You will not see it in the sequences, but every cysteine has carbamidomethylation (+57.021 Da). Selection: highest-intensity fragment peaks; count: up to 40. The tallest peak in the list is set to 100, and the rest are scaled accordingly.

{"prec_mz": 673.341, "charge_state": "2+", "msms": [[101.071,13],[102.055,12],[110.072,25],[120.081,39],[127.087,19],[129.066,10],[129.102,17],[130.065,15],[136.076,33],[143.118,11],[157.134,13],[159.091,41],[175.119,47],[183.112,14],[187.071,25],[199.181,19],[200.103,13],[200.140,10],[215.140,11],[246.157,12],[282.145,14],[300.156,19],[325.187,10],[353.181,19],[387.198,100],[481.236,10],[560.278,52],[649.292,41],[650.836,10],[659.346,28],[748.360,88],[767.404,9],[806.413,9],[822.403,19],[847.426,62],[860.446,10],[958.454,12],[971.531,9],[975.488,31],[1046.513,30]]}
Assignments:
m/z 175.119: y1+ +R
m/z 387.198: y3+ +PD
m/z 649.292: y5+ +FD
m/z 748.360: y6+ +V
m/z 847.426: y7+ +V
m/z 975.488: y8+ +Q
m/z 187.071: b2+ +EG
m/z 300.156: b3+ +L
m/z 958.454: y8-NH3+
m/z 282.145: b3-H2O+
m/z 353.181: b4-H2O+
m/z 481.236: b5-H2O+
m/z 102.055: a1+
m/z 200.103: internal-AQ
m/z 101.071: immonium Q
m/z 120.081: immonium F
Top candidate: EGLAQVVFDPDR
Confidence: confident, 99%
Monoisotopic mass: 1344.6674 Da | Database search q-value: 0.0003 | Source protein: Aspartate--tRNA(Asp/Asn) ligase (aspS, Q51422)

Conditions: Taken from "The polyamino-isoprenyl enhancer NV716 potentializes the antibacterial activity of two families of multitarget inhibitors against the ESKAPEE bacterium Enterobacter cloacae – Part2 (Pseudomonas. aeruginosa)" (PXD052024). Organism(s): Pseudomonas aeruginosa BWHPSA046. Conditions of this sample: strain: PAO1; material: total cell lysate; extract: streptavidin enrichment of desthiobiotin-clicked proteins. The proteins were cleaved with trypsin. Mass spectrometer: Q Exactive Plus. Fragment peaks have been charge-reduced to 1+ wherever their charge could be determined.